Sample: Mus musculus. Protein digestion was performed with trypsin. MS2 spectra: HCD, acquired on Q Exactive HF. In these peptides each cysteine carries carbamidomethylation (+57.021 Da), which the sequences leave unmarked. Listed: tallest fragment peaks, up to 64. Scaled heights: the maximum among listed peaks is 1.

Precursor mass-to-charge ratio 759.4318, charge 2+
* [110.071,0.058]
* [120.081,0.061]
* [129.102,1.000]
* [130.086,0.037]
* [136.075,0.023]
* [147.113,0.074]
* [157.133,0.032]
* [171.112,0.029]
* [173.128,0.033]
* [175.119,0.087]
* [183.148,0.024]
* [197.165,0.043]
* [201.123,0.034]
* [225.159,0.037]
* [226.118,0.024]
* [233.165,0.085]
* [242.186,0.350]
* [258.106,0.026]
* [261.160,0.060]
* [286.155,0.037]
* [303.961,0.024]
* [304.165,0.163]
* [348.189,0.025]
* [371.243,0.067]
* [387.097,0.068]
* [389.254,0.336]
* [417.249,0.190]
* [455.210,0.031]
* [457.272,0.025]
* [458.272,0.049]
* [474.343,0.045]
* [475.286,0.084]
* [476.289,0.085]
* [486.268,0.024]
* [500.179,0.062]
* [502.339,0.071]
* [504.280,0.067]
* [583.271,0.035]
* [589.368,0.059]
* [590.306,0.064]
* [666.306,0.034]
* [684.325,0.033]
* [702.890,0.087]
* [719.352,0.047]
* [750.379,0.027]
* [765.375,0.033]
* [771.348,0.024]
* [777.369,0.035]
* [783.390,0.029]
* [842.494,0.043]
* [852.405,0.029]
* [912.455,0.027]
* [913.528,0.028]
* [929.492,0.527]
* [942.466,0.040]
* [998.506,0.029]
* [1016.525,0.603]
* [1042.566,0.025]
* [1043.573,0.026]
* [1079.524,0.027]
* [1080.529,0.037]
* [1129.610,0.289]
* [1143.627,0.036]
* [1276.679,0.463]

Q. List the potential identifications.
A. LKFISPLEDQTVK
Estimated confidence: 99%
Lower-ranked matches: none

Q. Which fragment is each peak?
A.
- F immonium, 120.081
- y1-H2O, 129.102
- y1-NH3, 130.086
- y1, 147.113
- int. IS-CO, 173.128
- int. IS, 201.123
- b2-NH3, 225.159
- int. FI-CO, 233.165
- b2, 242.186
- int. FI, 261.160
- int. FIS, 348.189
- b3-H2O, 371.243
- b3, 389.254
- int. PLED, 455.210
- y4-H2O, 457.272
- a4, 474.343
- y4, 475.286
- int. KFIS, 476.289
- b4, 502.339
- int. PLEDQ, 583.271
- b5, 589.368
- y5, 590.306
- y12^2, 702.890
- y6, 719.352
- y8-NH3, 912.455
- y8, 929.492
- y9-H2O, 998.506
- y9, 1016.525
- b9, 1043.573
- y10, 1129.610
- y11, 1276.679